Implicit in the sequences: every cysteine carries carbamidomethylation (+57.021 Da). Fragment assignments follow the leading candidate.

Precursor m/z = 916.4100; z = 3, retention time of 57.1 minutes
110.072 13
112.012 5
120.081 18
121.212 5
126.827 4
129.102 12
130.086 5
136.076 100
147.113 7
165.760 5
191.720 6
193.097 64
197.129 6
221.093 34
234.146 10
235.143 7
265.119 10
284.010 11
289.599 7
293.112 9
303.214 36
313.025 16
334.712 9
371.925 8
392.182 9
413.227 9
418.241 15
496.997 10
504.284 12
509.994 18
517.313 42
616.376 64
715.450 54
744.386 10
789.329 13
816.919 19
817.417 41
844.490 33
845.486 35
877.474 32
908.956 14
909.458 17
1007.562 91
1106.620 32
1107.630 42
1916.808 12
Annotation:
147.11  y1 +K
303.21  y2 +R
418.24  y3 +D
517.31  y4 +V
616.38  y5 +V
715.45  y6 +V
844.49  y7 +E
1007.56  y8 +Y
504.28  y8++
1106.62  y9 +V
816.92  y13++
129.10  y1-H2O
130.09  y1-NH3
265.12  int EY-CO
293.11  int EY
392.18  int EYV
120.08  immonium F
136.08  immonium Y
845.49  y7 M+1
1107.63  y9 M+1
Proposed peptides:
1) YLCM[Oxidation]TDEWFSEYVYEVVVDRK 0.90
Formula: C125H179N27O39S2
Theoretical neutral mass: 2746.2295 Da
Precursor mass error: -7.8 ppm
Share of listed intensity explained: 63%
Protein match: Bleomycin hydrolase (BLMH, Q13867)
Residues: 407-427
Neutral mass: 2746.208 Da
Order not shown by the fragments: Y1-W8, F9-Y12

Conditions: Species: Homo sapiens. Fragmentation: HCD.